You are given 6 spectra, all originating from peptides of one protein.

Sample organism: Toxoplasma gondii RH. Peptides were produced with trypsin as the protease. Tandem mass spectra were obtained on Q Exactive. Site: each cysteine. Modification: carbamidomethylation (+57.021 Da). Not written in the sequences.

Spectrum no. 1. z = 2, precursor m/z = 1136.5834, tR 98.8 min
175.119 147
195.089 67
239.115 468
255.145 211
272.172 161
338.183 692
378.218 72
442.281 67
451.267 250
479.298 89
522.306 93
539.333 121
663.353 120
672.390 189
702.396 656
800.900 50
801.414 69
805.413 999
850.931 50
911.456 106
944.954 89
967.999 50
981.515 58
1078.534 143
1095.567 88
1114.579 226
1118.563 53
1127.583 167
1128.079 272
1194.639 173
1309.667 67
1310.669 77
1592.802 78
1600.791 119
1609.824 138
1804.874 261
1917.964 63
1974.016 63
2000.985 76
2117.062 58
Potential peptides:
  THVLPDGSRDVFFEVMGLPR | 0.99
Annotation: y1 175.119 | b2 239.115 | y2-NH3 255.145 | y2 272.172 | b3 338.183 | y4 442.281 | b4 451.267 | b6 663.353 | y6 672.390 | b14++ 800.900 | y14++ 805.413 | y16++ 911.456 | y17++ 967.999 | b10 1078.534 | y9 1095.567 | p-H2O++ 1127.583 | p-NH3++ 1128.079 | y10 1194.639 | y11 1309.667 | y11 13C 1310.669 | y14-NH3 1592.802 | b14 1600.791 | y14 1609.824 | y16-NH3 1804.874 | y17-NH3 1917.964 | b18 2000.985

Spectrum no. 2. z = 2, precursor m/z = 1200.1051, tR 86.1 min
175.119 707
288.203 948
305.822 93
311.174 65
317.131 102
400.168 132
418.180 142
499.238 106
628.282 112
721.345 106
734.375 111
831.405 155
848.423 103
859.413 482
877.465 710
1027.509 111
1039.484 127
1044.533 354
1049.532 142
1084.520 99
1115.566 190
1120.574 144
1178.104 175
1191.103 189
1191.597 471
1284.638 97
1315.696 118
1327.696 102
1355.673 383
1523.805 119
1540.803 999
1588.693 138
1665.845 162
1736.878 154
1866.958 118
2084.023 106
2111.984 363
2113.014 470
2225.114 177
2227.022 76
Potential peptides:
  GMQTVEGRPGASLAPVNWMEIR | 0.99
Annotation: y1 175.119 | y2 288.203 | int(PVN) 311.174 | b3 317.131 | b4-H2O 400.168 | b4 418.180 | b5-H2O 499.238 | b6-H2O 628.282 | y5 734.375 | y6 848.423 | b8 859.413 | y16++ 877.465 | y8-NH3 1027.509 | y8 1044.533 | b11 1084.520 | y9 1115.566 | p-H2O++ 1191.103 | p-NH3++ 1191.597 | b13 1284.638 | y11 1315.696 | b14 1355.673 | y14 1540.803 | b17 1665.845 | y16-NH3 1736.878 | a20 2084.023 | b20 2111.984 | b21 2225.114

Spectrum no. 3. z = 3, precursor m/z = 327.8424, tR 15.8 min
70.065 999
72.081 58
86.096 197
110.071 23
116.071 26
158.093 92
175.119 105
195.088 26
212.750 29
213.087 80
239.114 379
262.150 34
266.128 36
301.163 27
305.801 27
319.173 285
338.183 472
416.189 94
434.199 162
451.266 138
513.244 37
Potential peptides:
  THVLPDGSR | 0.99
Annotation: imm. P 70.065 | imm. V 72.081 | imm. L/I 86.096 | imm. H 110.071 | y1-NH3 158.093 | y1 175.119 | int(PD) 213.087 | b2 239.114 | y2 262.150 | y5++ 266.128 | y3-H2O 301.163 | y3 319.173 | b3 338.183 | y4-H2O 416.189 | y4 434.199 | b4 451.266 | y5-H2O 513.244

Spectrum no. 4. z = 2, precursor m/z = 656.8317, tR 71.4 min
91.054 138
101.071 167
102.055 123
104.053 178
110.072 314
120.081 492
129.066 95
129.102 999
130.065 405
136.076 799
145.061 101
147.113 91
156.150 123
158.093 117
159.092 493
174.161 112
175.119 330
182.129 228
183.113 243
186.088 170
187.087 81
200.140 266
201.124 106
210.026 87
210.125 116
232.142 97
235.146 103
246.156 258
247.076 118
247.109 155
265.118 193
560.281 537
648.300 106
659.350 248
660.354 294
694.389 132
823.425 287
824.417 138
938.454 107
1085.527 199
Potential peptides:
  QVFDESYLVGR | 0.99
Annotation: a1 101.071 | imm. E 102.055 | imm. F 120.081 | imm. Y 136.076 | y1-NH3 158.093 | y1 175.119 | a2 200.140 | b2-H2O 210.125 | y2 232.142 | y6 694.389 | y7 823.425 | y8 938.454 | y9 1085.527

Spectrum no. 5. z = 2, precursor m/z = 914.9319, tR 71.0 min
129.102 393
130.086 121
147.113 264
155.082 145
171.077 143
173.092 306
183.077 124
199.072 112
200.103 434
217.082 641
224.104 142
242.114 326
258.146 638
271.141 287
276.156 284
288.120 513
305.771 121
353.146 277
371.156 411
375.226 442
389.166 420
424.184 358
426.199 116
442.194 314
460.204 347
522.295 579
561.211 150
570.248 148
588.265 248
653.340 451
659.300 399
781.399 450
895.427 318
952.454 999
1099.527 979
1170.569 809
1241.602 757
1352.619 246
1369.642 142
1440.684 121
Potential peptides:
  ATSEAQAAFGNGAMFVEK | 0.99
Annotation: y1-H2O 129.102 | y1-NH3 130.086 | y1 147.113 | b2-H2O 155.082 | b2 173.092 | int(SE-H2O) 199.072 | int(AQ) 200.103 | int(SE) 217.082 | b3-H2O 242.114 | y2-H2O 258.146 | int(AQA) 271.141 | y2 276.156 | int(SEA) 288.120 | b4-H2O 371.156 | y3 375.226 | b4 389.166 | b5-H2O 442.194 | b5 460.204 | y4 522.295 | b6-H2O 570.248 | b6 588.265 | y5 653.340 | b7 659.300 | y7 781.399 | y8 895.427 | y9 952.454 | y10 1099.527 | y11 1170.569 | y12 1241.602 | y13-NH3 1352.619 | y13 1369.642 | y14 1440.684

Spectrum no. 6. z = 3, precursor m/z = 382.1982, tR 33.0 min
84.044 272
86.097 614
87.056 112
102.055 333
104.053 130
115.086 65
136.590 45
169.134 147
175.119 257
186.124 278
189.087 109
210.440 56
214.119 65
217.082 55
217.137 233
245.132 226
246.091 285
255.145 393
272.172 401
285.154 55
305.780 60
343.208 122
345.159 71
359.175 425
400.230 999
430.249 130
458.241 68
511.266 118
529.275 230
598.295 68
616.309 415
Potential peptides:
  IMNVASEGAPR | 0.99
Annotation: imm. E-H2O 84.044 | imm. L/I 86.097 | imm. N 87.056 | imm. E 102.055 | imm. M 104.053 | y2++ 136.590 | y1 175.119 | int(NV-CO) 186.124 | int(SE-CO) 189.087 | int(NV) 214.119 | int(SE) 217.082 | a2 217.137 | b2 245.132 | int(MN) 246.091 | y2-NH3 255.145 | y2 272.172 | int(NVA) 285.154 | y3 343.208 | int(MNV) 345.159 | b3 359.175 | y4 400.230 | a4 430.249 | b4 458.241 | b5-H2O 511.266 | b5 529.275 | b6-H2O 598.295 | b6 616.309

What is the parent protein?
pyruvate carboxylase (BN1205_032410, V4YQK1).

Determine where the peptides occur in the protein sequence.
QVFDESYLVGR (251-261), ATSEAQAAFGNGAMFVEK (393-410), IMNVASEGAPR (743-753), GMQTVEGRPGASLAPVNWMEIR (1184-1205), THVLPDGSR (1279-1287), THVLPDGSRDVFFEVMGLPR (1279-1298).

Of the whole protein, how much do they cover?
The protein has 1391 residues and they cover 82 of them (6%).